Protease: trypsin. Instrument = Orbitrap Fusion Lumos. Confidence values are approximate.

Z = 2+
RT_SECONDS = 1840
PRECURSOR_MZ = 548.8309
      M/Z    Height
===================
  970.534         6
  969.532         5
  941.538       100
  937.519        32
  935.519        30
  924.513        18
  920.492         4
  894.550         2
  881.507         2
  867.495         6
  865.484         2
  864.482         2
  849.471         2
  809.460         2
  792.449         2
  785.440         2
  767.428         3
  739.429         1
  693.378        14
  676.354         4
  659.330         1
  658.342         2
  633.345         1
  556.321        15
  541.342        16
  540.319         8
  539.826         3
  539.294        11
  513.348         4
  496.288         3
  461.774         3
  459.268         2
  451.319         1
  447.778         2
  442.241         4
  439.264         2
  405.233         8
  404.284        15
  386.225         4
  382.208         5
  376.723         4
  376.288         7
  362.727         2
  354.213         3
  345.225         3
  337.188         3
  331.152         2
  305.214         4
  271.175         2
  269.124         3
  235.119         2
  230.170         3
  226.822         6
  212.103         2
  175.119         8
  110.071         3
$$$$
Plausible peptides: {"(+304.21)-VHPNGIR": "99%"}
Error: -0.1 ppm | Share of listed intensity explained: 36% | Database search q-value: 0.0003
Peak labels:
immonium H: 110.071
y1: 175.119
int PNG: 269.124
y2-NH3: 271.175
intact tag: 305.214
y3: 345.225
a1: 376.288
b4(2+): 376.723
int PNGI: 382.208
b1: 404.284
b5(2+): 405.233
y4-NH3: 442.241
y4: 459.268
b6(2+): 461.774
a2: 513.348
y5-NH3: 539.294
precursor-H2O(2+): 539.826
precursor-NH3(2+): 540.319
b2: 541.342
y5: 556.321
y6-NH3: 676.354
y6: 693.378
b5: 809.460